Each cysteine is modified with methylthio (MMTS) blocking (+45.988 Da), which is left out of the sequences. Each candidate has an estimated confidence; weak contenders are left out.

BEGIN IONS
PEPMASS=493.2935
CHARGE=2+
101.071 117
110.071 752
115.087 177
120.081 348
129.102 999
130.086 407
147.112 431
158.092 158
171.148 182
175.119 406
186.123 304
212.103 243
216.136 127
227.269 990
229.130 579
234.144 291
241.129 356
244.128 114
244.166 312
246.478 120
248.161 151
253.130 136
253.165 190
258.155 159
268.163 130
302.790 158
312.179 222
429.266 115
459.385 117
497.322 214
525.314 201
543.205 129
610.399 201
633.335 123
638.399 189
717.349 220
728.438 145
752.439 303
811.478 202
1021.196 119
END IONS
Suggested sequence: TRPGLLNSK
Match probability: 99%
Monoisotopic mass: 984.5716 Da | Mass error: +0.8 ppm | Bonds covered: 5 of 8 | From protein: Lon protease homolog 2, peroxisomal (LONP2, Q86WA8) | Neutral mass: 984.572 Da
Peak labels: 147.112 y1, 234.144 y2, 728.438 y7, 258.155 b2, 525.314 b5, 638.399 b6, 752.439 b7, 129.102 y1-18, 130.086 y1-17, 216.136 y2-18, 241.129 b2-17, 610.399 a6, 268.163 internal-PGL

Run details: The sample was sourced from Homo sapiens. Experimental condition: strain: HEK293T; material: whole-cell lysate; extract: none (whole-cell digest); pool: Control-PEROXO and HA-PEROXO cells combined, high pH fractionated. Enzyme: trypsin. Tandem mass spectra were obtained on Q Exactive HF-X.